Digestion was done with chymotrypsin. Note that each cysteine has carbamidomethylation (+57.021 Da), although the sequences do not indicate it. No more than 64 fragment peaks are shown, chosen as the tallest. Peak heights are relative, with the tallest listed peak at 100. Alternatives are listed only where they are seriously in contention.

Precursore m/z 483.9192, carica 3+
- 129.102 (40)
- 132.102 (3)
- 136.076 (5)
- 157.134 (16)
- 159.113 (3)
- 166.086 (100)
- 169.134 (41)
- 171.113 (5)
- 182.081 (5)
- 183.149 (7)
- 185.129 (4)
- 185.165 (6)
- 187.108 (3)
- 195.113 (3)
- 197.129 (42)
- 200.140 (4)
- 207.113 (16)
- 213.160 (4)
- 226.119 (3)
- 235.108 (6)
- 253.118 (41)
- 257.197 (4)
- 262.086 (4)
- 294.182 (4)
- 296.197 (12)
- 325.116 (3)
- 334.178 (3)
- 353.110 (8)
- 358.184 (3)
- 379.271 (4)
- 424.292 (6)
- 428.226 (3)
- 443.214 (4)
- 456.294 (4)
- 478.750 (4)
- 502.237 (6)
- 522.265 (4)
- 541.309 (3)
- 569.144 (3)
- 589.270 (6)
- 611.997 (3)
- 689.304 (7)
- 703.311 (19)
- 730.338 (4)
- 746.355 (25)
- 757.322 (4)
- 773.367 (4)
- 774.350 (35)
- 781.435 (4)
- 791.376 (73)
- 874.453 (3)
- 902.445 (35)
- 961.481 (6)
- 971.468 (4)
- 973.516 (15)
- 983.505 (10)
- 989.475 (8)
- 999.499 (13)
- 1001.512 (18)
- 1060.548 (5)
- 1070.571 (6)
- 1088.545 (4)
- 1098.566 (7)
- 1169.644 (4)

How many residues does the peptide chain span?
Number of residues: 14.

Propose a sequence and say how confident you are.
SRNSGSNAKPVVSF (confident, 99%)

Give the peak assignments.
y1 = 166.086, y2-H2O = 235.108, y2 = 253.118, internal PVV = 296.197, y3-H2O = 334.178, b3 = 358.184, internal KPVV = 424.292, b9-NH3 2+ = 443.214, b5 = 502.237, b6 = 589.270, b7 = 703.311, a8 = 746.355, b8-NH3 = 757.322, b8 = 774.350, a9 = 874.453, b9 = 902.445, b10 = 999.499, a11 = 1070.571, b11 = 1098.566

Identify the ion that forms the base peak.
m/z 166.086 is identified as y1, representing the last residue (F), charge 1+.

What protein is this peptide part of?
Succinate--CoA ligase [ADP/GDP-forming] subunit alpha, mitochondrial (sucl-2, O02642), residues 251 to 264.